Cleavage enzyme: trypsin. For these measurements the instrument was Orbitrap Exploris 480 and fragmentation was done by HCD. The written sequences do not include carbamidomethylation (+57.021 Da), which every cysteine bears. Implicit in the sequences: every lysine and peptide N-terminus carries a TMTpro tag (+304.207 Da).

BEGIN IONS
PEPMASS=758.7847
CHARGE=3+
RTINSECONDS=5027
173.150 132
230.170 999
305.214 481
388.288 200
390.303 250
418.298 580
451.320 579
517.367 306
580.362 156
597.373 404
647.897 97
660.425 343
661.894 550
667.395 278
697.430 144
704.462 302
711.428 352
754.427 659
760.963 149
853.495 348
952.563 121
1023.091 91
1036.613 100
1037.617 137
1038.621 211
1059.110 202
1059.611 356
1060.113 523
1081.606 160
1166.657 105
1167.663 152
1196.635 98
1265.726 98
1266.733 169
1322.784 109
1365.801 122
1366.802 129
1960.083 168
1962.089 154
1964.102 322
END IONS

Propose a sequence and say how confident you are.
1. LVKEDEVVSSEK - 0.99

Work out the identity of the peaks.
y4 = 754.427 | b1 = 418.298 | y1 = 451.320 | b6(2+) = 661.894 | intact tag = 305.214 | b5(2+) = 597.373 | b7(2+) = 711.428 | y5 = 853.495 | b2 = 517.367 | y3 = 667.395 | a1 = 390.303 | y7 = 1081.606 | y2 = 580.362 | b8(2+) = 760.963 | y6 = 952.563 | b6 = 1322.784 | y8 = 1196.635

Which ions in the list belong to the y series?
y1, y2, y3, y4, y5, y6, y7 and y8.

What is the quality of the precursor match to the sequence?
From the calculated m/z, 758.7839, an error of +1.0 ppm follows.

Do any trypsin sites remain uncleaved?
Missed cleavage count: 1; located after K3.